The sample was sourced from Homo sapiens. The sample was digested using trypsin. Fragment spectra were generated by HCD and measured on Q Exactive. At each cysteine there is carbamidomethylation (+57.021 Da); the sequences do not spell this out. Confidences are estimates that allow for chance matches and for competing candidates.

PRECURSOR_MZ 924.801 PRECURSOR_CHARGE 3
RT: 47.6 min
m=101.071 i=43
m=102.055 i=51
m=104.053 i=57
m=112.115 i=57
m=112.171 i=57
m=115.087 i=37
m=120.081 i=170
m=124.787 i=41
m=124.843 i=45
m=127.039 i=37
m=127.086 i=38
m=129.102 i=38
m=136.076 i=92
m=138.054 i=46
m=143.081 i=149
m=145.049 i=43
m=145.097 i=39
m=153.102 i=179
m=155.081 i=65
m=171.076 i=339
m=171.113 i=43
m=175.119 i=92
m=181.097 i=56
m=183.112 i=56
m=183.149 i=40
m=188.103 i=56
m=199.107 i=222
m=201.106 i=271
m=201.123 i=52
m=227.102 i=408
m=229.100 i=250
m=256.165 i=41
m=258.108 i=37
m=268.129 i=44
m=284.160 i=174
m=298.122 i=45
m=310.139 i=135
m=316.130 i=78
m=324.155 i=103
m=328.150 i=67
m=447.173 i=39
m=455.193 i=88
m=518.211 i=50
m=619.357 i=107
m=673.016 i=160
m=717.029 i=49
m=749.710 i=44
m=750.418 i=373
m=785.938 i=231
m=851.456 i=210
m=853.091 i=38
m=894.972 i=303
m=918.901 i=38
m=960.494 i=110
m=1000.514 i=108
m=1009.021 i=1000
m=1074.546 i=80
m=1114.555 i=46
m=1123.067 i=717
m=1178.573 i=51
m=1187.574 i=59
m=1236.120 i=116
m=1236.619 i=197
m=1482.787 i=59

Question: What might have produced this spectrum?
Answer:
1. LSTPEPMPMSMAPITGENIRPFISR | near certain, 99%

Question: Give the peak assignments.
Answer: y1+ = 175.119, y5+ = 619.357, y13++ = 750.418, y14++ = 785.938, y15++ = 851.456, y16++ = 894.972, y17++ = 960.494, y18++ = 1009.021, y19++ = 1074.546, y20++ = 1123.067, y22++ = 1236.120, b2+ = 201.123, y18-NH3++ = 1000.514, y20-NH3++ = 1114.555, y21-H2O++ = 1178.573, b2-H2O+ = 183.112, b3-H2O+ = 284.160, internal-TP-CO = 171.113, internal-TP-H2O = 181.097, internal-TP = 199.107, internal-PM-CO = 201.106, internal-PE = 227.102, internal-PM = 229.100, internal-PMS-H2O = 298.122, internal-TPE-H2O = 310.139, internal-PMS = 316.130, internal-PEP = 324.155, internal-TPE = 328.150, internal-MPMS = 447.173, internal-PEPM = 455.193, internal-PMSMA = 518.211, imm E = 102.055, imm M = 104.053, imm F = 120.081, y22++ isotope = 1236.619

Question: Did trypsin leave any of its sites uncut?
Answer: Zero missed sites.